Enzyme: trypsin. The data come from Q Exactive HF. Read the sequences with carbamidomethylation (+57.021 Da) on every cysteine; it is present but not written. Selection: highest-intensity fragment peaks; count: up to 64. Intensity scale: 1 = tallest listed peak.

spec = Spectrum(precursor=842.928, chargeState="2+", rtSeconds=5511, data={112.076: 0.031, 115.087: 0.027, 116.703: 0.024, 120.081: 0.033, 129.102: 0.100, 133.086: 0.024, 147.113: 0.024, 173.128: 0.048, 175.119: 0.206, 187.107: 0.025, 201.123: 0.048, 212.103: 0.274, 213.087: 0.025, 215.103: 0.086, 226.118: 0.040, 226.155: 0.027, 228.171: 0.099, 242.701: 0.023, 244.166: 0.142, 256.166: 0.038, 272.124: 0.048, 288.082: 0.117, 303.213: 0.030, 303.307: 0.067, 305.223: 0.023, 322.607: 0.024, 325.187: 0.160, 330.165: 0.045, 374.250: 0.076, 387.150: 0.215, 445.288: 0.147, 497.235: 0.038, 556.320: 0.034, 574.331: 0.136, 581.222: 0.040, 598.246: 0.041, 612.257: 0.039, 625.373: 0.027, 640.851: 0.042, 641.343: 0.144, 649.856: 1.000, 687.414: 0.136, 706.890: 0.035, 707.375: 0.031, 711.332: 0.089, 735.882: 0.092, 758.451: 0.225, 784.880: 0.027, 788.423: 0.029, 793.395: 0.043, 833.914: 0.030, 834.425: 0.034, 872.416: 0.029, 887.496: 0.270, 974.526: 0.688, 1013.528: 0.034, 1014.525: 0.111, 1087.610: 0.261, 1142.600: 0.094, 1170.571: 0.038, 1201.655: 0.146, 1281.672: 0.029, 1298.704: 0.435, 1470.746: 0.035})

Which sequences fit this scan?
VDGN[Deamidated]PNLSAALEEAKR - 99%

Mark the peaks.
649.856 y12²⁺; 974.526 y9; 1298.704 y12; 212.103 PN internal; 887.496 y8; 1087.610 y10; 387.150 b4; 175.119 y1; 325.187 PNL internal; 1201.655 y11; 641.343 y12-NH3²⁺; 288.082 DGN[Deamidated] internal; 735.882 y14²⁺; 711.332 b7; 215.103 b2; 374.250 y3; 173.128 LS-CO internal; 201.123 LS internal; 272.124 b3; 793.395 y15²⁺; 640.851 y12-H2O²⁺; 598.246 b6; 581.222 b6-NH3; 256.166 AAL internal; 1470.746 y14; 707.375 y13²⁺; 303.213 y2; 1281.672 y12-NH3; 784.880 y15-NH3²⁺; 213.087 N[Deamidated]P internal; 187.107 a2

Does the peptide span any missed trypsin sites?
1 in total, after K15.

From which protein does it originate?
Thrombospondin-like protein (M1TA62), residues 62 to 77.